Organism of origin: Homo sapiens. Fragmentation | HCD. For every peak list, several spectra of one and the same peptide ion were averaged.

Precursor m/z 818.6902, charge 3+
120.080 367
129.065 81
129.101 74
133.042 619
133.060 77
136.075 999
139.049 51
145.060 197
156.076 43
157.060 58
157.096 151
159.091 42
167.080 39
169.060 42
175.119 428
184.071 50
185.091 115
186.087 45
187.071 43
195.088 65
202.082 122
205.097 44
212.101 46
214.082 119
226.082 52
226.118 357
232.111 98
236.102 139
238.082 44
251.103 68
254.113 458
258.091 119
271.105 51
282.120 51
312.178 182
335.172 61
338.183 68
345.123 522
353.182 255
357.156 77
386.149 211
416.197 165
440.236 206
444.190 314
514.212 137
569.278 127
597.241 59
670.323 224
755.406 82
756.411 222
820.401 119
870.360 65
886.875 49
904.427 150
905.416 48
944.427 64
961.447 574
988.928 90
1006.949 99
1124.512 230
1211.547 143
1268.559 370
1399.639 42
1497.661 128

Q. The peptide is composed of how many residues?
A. Number of residues: 21.

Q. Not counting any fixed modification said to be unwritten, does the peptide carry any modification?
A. Yes, report carbamidomethylation on C3 and carbamidomethylation on C7.

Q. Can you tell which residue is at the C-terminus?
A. That is arginine (R).

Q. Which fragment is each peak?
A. 175.119 [y_1] | 312.178 [y_2] | 440.236 [y_3] | 569.278 [y_4] | 670.323 [y_5] | 904.427 [y_7] | 961.447 [y_8] | 1124.512 [y_9] | 1211.547 [y_10] | 1268.559 [y_11] | 1497.661 [y_13] | 185.091 [b_2] | 345.123 [b_3] | 444.190 [b_4] | 944.427 [y_8-NH3] | 167.080 [b_2-H2O] | 157.096 [a_2] | 416.197 [a_4] | 145.060 [int GS] | 186.087 [int QG] | 226.118 [int PQ] | 251.103 [int SY] | 258.091 [int PC(+57.02)] | 357.156 [int PC(+57.02)V] | 386.149 [int PQC(+57.02)] | 514.212 [int PQC(+57.02)Q] | 120.080 [imm. F] | 133.042 [imm. C(cam)] | 136.075 [imm. Y] | 905.416 [y_7 iso1]

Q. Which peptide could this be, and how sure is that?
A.
1) SPC(+57.02)VPQC(+57.02)QTQGSYGSFTEQHR: 0.99

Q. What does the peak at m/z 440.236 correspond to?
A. The signal at m/z 440.236 corresponds to y_3, namely the last 3 residues (QHR), charge 1+.

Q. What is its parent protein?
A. Keratinocyte proline-rich protein (KPRP, Q5T749), residues 228 to 248.

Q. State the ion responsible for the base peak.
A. Peak at m/z 136.075, assigned imm. Y: the immonium ion of tyrosine.

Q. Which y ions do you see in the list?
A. y1, y2, y3, y4, y5, y7, y8, y9, y10, y11 and y13.